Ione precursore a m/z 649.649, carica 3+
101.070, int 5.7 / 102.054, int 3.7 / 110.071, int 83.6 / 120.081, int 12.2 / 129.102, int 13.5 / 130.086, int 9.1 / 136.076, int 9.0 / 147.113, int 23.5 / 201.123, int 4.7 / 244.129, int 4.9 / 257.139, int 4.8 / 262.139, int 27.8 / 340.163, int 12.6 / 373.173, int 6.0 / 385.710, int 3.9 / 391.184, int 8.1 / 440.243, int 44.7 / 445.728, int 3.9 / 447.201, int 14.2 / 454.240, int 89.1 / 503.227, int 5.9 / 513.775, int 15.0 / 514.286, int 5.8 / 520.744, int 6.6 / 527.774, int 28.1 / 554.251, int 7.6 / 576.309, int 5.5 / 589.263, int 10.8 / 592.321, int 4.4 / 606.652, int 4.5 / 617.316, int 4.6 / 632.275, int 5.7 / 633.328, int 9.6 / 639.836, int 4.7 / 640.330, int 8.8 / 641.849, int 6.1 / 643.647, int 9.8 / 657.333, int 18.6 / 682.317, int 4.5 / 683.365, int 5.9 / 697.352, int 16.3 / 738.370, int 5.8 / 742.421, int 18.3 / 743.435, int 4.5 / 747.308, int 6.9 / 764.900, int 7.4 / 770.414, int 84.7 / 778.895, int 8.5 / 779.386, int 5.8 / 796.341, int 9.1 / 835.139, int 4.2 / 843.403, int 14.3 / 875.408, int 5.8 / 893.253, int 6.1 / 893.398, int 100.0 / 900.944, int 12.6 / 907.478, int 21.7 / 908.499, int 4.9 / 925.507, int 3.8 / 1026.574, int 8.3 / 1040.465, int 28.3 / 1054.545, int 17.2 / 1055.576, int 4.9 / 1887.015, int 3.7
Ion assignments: y1 +K (147.113), y2 +D (262.139), y3 +E (391.184), y4 +Y (554.251), y5 +Q (682.317), y6 +N (796.341), y7 +P (893.398), y7²⁺ (447.201), y8 +F (1040.465), y8²⁺ (520.744), y9²⁺ +H (589.263), b6 (657.333), b7 +L (770.414), b7²⁺ (385.710), b8 +H (907.478), b8²⁺ (454.240), b9 +F (1054.545), b9²⁺ (527.774), b10²⁺ +P (576.309), b11²⁺ +N (633.328), b12²⁺ +Q (697.352), b13²⁺ +Y (778.895), b14²⁺ +E (843.403), y1-H2O (129.102), y1-NH3 (130.086), y2-H2O (244.129), y3-H2O (373.173), y15-NH3²⁺ (900.944), b8-NH3²⁺ (445.728), a1 (102.054), a7 (742.421), prec-H2O³⁺ (643.647), PNQ internal (340.163), PNQY internal (503.227), immonium Q (101.070), immonium H (110.071), immonium F (120.081), immonium Y (136.076)
Likeliest peptide: ESRVANLHFPNQYEDK (confidence 0.99)
Modified residues: none | Monoisotopic mass: 1945.9282 Da | Matched intensity: 80% | From protein: Sterile alpha motif domain-containing protein 9-like (SAMD9L, Q8IVG5) | Residues: 461-476 | Neutral mass: 1945.925 Da

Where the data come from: Sample from Homo sapiens. Digestion: trypsin. Tandem mass spectra were obtained by HCD.